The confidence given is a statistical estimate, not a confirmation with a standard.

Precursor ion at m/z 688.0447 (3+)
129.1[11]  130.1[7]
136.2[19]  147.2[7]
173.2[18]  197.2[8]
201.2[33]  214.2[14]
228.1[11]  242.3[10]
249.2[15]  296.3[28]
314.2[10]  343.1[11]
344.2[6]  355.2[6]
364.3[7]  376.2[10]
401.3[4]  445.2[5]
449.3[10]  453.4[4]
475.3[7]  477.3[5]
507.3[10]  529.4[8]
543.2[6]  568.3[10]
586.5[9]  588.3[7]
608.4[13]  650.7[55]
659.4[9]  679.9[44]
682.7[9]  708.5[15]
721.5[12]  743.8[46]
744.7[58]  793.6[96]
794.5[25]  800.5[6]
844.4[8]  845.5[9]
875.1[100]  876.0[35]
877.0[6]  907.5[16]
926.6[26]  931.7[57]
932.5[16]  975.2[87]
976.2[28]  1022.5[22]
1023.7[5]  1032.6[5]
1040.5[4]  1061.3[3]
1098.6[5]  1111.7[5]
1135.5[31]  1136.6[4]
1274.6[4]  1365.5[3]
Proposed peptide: LSLYVADENRELALVQTK
Certainty: near certain, 99%
Intensity explained: 55%; Cleavages seen: 12 of 17; Protein match: E3 ubiquitin-protein ligase NEDD4-like (Nedd4l, Q8CFI0); Protein positions: 75-92
Marked peaks: y1+ (147.2), y3+ (376.2), y4+ (475.3), y5+ (588.3), y6+ (659.4), y10++ (586.5), y12++ (708.5), y13++ (743.8), y14++ (793.6), y15++ (875.1), y16++ (931.7), y17++ (975.2), b2+ (201.2), b3+ (314.2), b4+ (477.3), y1-H2O+ (129.1), b3-H2O+ (296.3), a2+ (173.2), a4+ (449.3), y9++ or y14+++ (529.4), y17+++ or y11++ (650.7), imm(Y) (136.2)

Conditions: Sample species: Mus musculus. Recorded for this sample: strain: Swiss; material: brain synaptic membrane fraction; time: postnatal day 15. The protein sample was treated with trypsin for digestion. Instrument: Orbitrap Fusion; fragmentation: HCD. Fragment masses are of low resolution, good to about 0.5 m/z.